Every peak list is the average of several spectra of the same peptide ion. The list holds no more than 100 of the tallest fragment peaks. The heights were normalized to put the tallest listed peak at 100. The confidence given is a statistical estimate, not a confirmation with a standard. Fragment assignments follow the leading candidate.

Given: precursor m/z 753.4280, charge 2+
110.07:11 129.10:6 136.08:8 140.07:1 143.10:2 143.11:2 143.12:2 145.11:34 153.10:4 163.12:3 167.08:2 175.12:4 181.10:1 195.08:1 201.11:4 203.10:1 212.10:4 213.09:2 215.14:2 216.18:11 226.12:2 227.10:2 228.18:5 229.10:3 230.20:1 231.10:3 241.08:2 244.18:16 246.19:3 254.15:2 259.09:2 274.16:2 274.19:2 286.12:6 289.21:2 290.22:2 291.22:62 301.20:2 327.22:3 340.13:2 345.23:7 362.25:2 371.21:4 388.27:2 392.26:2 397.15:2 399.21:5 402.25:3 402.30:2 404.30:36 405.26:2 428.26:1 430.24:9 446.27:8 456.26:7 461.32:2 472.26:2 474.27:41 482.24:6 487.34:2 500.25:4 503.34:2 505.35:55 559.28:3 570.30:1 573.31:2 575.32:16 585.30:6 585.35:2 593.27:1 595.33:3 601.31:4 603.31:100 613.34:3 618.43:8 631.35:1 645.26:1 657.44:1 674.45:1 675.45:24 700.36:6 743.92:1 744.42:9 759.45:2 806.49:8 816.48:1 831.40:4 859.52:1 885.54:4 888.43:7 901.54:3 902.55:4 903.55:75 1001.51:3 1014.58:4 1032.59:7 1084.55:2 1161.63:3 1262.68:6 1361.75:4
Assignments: 291.22 (y1) | 404.30 (y2) | 505.35 (y3) | 618.43 (y4) | 675.45 (y5) | 806.49 (y6) | 903.55 (y7) | 1032.59 (y8) | 1161.63 (y9) | 1262.68 (y10) | 244.18 (b1) | 345.23 (b2) | 474.27 (b3) | 603.31 (b4) | 700.36 (b5) | 831.40 (b6) | 888.43 (b7) | 1001.51 (b8) | 274.19 (y1-NH3) | 487.34 (y3-H2O) | 657.44 (y5-H2O) | 885.54 (y7-H2O) | 1014.58 (y8-H2O) | 327.22 (b2-H2O) | 456.26 (b3-H2O) | 585.30 (b4-H2O) | 1084.55 (b9-H2O) | 216.18 (a1) | 446.27 (a3) | 575.32 (a4) | 744.42 (p-H2O^2+) | 201.11 (PM-CO internal) | 203.10 (TE-CO internal) | 213.09 (TE-H2O internal) | 215.14 (IT internal) | 227.10 (EP internal) | 229.10 (PM internal) | 231.10 (TE internal) | 241.08 (EE-H2O internal) | 259.09 (EE internal) | 286.12 (PMG internal) | 399.21 (PMGI internal) | 500.25 (PMGIT internal) | 613.34 (PMGITL internal) | 145.11 (tag ion)
Putative IDs:
- [+144.1021]-VTEEPMGITLK[+144.1021] | 0.99
Matched intensity: 80%; Order not shown by the fragments: none

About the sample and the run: The sample was sourced from Plasmodium falciparum. The spectra were recorded with HCD fragmentation.